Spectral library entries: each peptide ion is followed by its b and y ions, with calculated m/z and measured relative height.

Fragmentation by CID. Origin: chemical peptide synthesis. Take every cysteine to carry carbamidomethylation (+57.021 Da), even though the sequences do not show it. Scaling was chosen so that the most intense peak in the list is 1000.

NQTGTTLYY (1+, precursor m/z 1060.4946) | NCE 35
946.452, 73 <y8>
879.421, 1000 <b8>
818.393, 344 <y7>
717.345, 98 <y6>
716.357, 489 <b7>
660.324, 29 <y5>
603.273, 96 <b6>
559.276, 18 <y4>
502.226, 55 <b5>
458.229, 19 <y3>
401.178, 11 <b4>
345.145, 17 <y2>
344.156, 12 <b3>

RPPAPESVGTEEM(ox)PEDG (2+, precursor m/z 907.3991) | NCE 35
1657.690, 2 <y16>
1623.732, 1 <b15>
1560.637, 29 <y15>
1463.584, 1 <y14>
1397.637, 1000 <b13>
1392.547, 127 <y13>
1295.494, 2 <y12>
1250.601, 206 <b12>
1166.452, 49 <y11>
1121.559, 146 <b11>
1079.420, 32 <y10>
992.516, 99 <b10>
980.351, 135 <y9>
923.330, 14 <y8>
891.468, 26 <b9>
869.883, 552 <b16++>
834.447, 269 <b8>
822.282, 28 <y7>
812.370, 374 <b15++>
747.848, 31 <b14++>
735.378, 67 <b7>
699.322, 107 <b13++>
693.240, 33 <y6>
648.346, 87 <b6>
625.804, 11 <b12++>
564.197, 104 <y5>
561.283, 2 <b11++>
519.304, 3 <b5>
496.762, 2 <b10++>
422.251, 98 <b4>
417.162, 446 <y4>
351.214, 1 <b3>
320.109, 4 <y3>
254.161, 2 <b2>

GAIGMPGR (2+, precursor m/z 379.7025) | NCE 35
630.339, 91 <y6>
584.286, 22 <b7>
527.265, 25 <b6>
517.255, 907 <y5>
460.234, 226 <y4>
430.212, 384 <b5>
351.192, 204 <y7++>
329.193, 500 <y3>
315.673, 1000 <y6++>
299.171, 151 <b4>
259.131, 7 <y5++>
242.150, 296 <b3>
232.140, 15 <y2>
175.119, 71 <y1>
129.066, 94 <b2>

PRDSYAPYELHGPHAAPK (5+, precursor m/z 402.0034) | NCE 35
1079.479, 1 <b9>
950.437, 1 <b8>
881.918, 1 <b16++>
814.432, 1 <y8>
775.891, 1 <y14++>
742.352, 1 <b13++>
694.359, 6 <y13++>
693.826, 2 <b12++>
690.321, 34 <b6>
677.373, 7 <y7>
665.315, 1 <b11++>
658.841, 18 <y12++>
636.983, 1 <y17+++>
620.632, 24 <b17+++>
620.352, 24 <y6>
619.283, 65 <b5>
610.315, 36 <y11++>
588.281, 7 <b16+++>
564.602, 5 <b15+++>
546.607, 4 <y15+++>
540.243, 38 <b9++>
528.783, 29 <y10++>
523.299, 5 <y5>
517.597, 8 <y14+++>
495.237, 4 <b13+++>
475.722, 11 <b8++>
464.262, 48 <y9++>
463.242, 209 <y13+++>
456.220, 31 <b4>
443.879, 3 <b11+++>
439.563, 1000 <y12+++>
407.720, 20 <y8++>
394.190, 41 <b7++>
386.240, 25 <y4>
369.188, 8 <b3>
352.858, 4 <y10+++>
345.664, 94 <b6++>
339.190, 25 <y7++>
315.203, 6 <y3>
310.679, 23 <y6++>
310.145, 66 <b5++>
309.843, 66 <y9+++>
272.149, 12 <y8+++>
262.153, 5 <y5++>
254.161, 5 <b2>
244.166, 15 <y2>
228.614, 7 <b4++>
226.462, 10 <y7+++>
207.455, 5 <y6+++>
193.624, 5 <y4++>
185.098, 7 <b3++>
175.104, 4 <y5+++>
158.105, 1 <y3++>
147.113, 4 <y1>
127.584, 1 <b2++>

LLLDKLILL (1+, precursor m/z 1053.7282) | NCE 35
940.644, 19 <y8>
922.634, 1000 <b8>
827.560, 14 <y7>
809.549, 698 <b7>
714.476, 16 <y6>
696.465, 351 <b6>
599.449, 22 <y5>
583.381, 146 <b5>
471.354, 1 <y4>
455.286, 29 <b4>
358.270, 1 <y3>
340.259, 17 <b3>

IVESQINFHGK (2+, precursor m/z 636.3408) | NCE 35
1158.590, 26 <y10>
1125.569, 85 <b10>
1068.547, 303 <b9>
1059.522, 974 <y9>
931.488, 416 <b8>
930.479, 772 <y8>
843.447, 238 <y7>
784.420, 82 <b7>
715.389, 631 <y6>
670.377, 138 <b6>
602.305, 973 <y5>
579.799, 674 <y10++>
563.288, 178 <b10++>
557.293, 188 <b5>
534.777, 52 <b9++>
530.265, 1000 <y9++>
488.262, 243 <y4>
465.743, 155 <y8++>
429.234, 119 <b4>
422.227, 54 <y7++>
358.198, 21 <y6++>
342.202, 135 <b3>
341.193, 206 <y3>
213.160, 219 <b2>
204.134, 96 <y2>

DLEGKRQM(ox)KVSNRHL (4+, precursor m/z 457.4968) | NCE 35
1402.711, 1 <b12>
1128.594, 1 <y9>
1102.567, 1 <b9>
853.500, 2 <y7>
827.437, 1 <b7>
799.931, 1 <y13++>
779.910, 5 <b13++>
735.410, 4 <y12++>
725.405, 13 <y6>
706.899, 1 <y11++>
701.859, 2 <b12++>
699.378, 1 <b6>
644.838, 1 <b11++>
642.851, 4 <y10++>
626.337, 33 <y5>
601.322, 7 <b10++>
565.962, 202 <b14+++>
564.801, 6 <y9++>
551.787, 28 <b9++>
543.277, 5 <b5>
539.305, 24 <y4>
533.623, 1000 <y13+++>
520.275, 22 <b13+++>
500.771, 18 <y8++>
490.609, 404 <y12+++>
487.740, 12 <b8++>
471.602, 16 <y11+++>
430.227, 16 <b11+++>
428.903, 476 <y10+++>
427.254, 8 <y7++>
425.262, 124 <y3>
415.182, 9 <b4>
414.222, 20 <b7++>
401.217, 17 <b10+++>
376.870, 1 <y9+++>
368.194, 7 <b9+++>
363.206, 16 <y6++>
358.161, 9 <b3>
350.193, 4 <b6++>
334.183, 1 <y8+++>
313.672, 6 <y5++>
276.484, 1 <b7+++>
272.142, 1 <b5++>
270.156, 2 <y4++>
269.161, 8 <y2>
242.473, 1 <y6+++>
233.798, 1 <b6+++>
229.118, 57 <b2>
213.135, 1 <y3++>
209.450, 1 <y5+++>
180.440, 2 <y4+++>
132.102, 2 <y1>

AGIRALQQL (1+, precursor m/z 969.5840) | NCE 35
898.547, 27 <y8>
841.525, 159 <y7>
838.489, 1000 <b8>
728.441, 360 <y6>
710.431, 504 <b7>
582.372, 172 <b6>
572.340, 31 <y5>
501.303, 22 <y4>
469.288, 149 <b5>
398.251, 439 <b4>
388.219, 28 <y3>

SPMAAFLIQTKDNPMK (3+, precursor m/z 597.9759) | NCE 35
1417.714, 1 <b13>
1405.751, 3 <y12>
1303.672, 2 <b12>
1188.645, 1 <b11>
1187.645, 2 <y10>
1060.550, 9 <b10>
961.477, 40 <y8>
959.502, 3 <b9>
852.944, 13 <y15++>
833.419, 85 <y7>
831.443, 50 <b8>
823.407, 15 <b15++>
804.418, 1000 <y14++>
738.898, 891 <y13++>
732.371, 23 <y6>
718.359, 52 <b7>
703.379, 945 <y12++>
667.860, 469 <y11++>
652.339, 32 <b12++>
605.275, 82 <b6>
604.276, 28 <y5>
537.784, 178 <y9++>
489.249, 62 <y4>
481.242, 67 <y8++>
458.207, 94 <b5>
417.213, 27 <y7++>
387.170, 95 <b4>
375.206, 18 <y3>
366.689, 6 <y6++>
316.133, 37 <b3>
302.642, 4 <y5++>
278.153, 1 <y2>
245.128, 13 <y4++>
185.092, 45 <b2>

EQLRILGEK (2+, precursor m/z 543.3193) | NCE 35
956.589, 28 <y8>
939.526, 1000 <b8>
828.530, 326 <y7>
810.483, 267 <b7>
753.462, 556 <b6>
715.446, 177 <y6>
640.378, 181 <b5>
559.345, 157 <y5>
527.294, 143 <b4>
478.798, 862 <y8++>
470.267, 263 <b8++>
446.261, 238 <y4>
414.769, 43 <y7++>
405.745, 18 <b7++>
371.193, 22 <b3>
358.227, 19 <y6++>
333.177, 597 <y3>
320.692, 12 <b5++>
280.176, 12 <y5++>
276.155, 57 <y2>
258.108, 166 <b2>